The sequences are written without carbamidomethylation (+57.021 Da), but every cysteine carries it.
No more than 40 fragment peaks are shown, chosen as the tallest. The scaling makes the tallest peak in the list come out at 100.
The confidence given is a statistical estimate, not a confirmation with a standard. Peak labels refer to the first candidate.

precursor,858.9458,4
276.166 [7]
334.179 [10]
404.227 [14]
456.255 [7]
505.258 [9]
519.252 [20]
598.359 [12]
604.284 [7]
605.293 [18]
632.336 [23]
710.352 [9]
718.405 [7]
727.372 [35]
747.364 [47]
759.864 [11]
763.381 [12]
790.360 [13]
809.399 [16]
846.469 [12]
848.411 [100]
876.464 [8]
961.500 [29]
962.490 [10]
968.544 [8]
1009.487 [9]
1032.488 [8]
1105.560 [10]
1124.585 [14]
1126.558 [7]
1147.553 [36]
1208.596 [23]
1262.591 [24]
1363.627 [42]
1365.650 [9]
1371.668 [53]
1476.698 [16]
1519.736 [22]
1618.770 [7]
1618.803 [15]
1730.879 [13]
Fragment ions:
y_2: 276.166
y_3: 404.227
y_4: 519.252
y_5: 632.336
y_6: 747.364
y_7: 848.411
y_8: 961.500
y_10: 1147.553
y_11: 1262.591
y_12: 1363.627
y_13: 1476.698
b_8: 727.372
b_11: 1009.487
b_13: 1208.596
b_14: 1371.668
b_17: 1730.879
b_8-NH3: 710.352
Assignment: IASGAAQQPNAAQYFVLLIITDGEITDLDQTR (prob. 0.99)
Mods: none
Chemical formula: C151H242N40O51
Precursor mass error: -0.9 ppm
Share of listed intensity explained: 67%
Backbone bonds with an ion: 16 of 31
From protein: Copine-3 (cpne1, A0A8M2BH47)
Location: 412-443
Measured neutral mass: 3431.754 Da
Order not shown by the fragments: I1-Q8, P9-A11, A12-Q13, F15-L17, G23-E24, T31-R32

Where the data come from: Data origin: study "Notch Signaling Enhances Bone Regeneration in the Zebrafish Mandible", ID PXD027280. The sample under study is from Danio rerio. Recorded for this sample: material: regenerating mandible tissue. Proteolysis: trypsin. Acquisition was done on Q Exactive HF. These are deconvoluted peaks, so an ion of higher charge, the precursor included, can appear at its 1+ m/z.